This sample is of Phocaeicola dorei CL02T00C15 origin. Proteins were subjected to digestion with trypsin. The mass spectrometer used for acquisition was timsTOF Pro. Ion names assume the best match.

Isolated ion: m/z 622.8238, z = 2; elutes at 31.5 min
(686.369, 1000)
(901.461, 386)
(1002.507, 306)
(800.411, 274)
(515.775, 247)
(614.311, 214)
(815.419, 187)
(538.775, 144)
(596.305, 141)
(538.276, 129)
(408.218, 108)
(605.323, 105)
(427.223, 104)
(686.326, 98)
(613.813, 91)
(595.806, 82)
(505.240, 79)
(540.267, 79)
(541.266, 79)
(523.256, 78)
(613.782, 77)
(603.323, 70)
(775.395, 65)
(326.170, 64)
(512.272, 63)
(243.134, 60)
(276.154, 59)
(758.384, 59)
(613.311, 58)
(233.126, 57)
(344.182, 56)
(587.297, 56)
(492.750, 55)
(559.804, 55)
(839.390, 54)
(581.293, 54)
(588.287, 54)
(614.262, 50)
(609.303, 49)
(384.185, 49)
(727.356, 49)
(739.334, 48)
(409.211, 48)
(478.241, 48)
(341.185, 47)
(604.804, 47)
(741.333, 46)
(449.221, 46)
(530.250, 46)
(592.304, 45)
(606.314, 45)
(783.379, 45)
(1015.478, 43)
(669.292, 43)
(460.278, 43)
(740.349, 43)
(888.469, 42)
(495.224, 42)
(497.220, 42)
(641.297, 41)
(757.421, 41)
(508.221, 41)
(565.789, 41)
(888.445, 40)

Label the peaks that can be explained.
686.369: y6
901.461: y8
1002.507: y9
800.411: y7
614.311: p-NH3^2+
427.223: b4-H2O
613.813: p-H2O^2+
540.267: internal PEALE
541.266: b5-H2O
326.170: b3-H2O
243.134: b2
276.154: y2
344.182: b3
492.750: y9-H2O^2+
783.379: y7-NH3
460.278: y4

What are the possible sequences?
{"ELTTNPEALEK": "99%"}